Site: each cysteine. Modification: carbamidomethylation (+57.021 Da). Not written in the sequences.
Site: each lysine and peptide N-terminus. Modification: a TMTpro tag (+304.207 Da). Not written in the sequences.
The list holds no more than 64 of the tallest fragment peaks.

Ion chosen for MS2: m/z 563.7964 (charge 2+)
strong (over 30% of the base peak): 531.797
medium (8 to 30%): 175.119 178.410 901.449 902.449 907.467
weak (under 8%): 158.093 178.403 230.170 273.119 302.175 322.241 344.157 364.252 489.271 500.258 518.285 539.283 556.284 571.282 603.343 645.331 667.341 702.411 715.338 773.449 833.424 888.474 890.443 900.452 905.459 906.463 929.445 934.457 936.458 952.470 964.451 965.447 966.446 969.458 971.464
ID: SM[Oxidation]QVADR
Confidence in the match: 45%
Observed mass: 1125.578 Da
Ion assignments: 531.797: prec-CH4SO 2+; 175.119: y1; 888.474: b6-CH4SO; 364.252: a1; 603.343: b3-CH4SO; 952.470: b6; 702.411: b4-CH4SO; 273.119: y2-NH3; 773.449: b5-CH4SO; 344.157: y3-NH3; 934.457: b6-H2O; 158.093: y1-NH3; 667.341: b3; 539.283: b2; 571.282: y5-NH3

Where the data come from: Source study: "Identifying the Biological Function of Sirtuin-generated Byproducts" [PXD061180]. Sample organism: Homo sapiens. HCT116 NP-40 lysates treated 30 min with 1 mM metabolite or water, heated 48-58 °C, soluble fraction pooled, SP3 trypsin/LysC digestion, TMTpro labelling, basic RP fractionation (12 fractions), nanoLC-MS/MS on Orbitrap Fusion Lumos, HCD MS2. Recorded for this sample: strain: HCT116; material: cell lysate; extract: soluble fraction after 48-58 °C heat gradient; multiplexed treatments: water control, O-acetyl-ADP-ribose, ADP-ribose, nicotinamide, NAD, AMP (1 mM each). Protein cleavage by trypsin. Mass spectrometer: Orbitrap Fusion Lumos. Fragmentation method: HCD.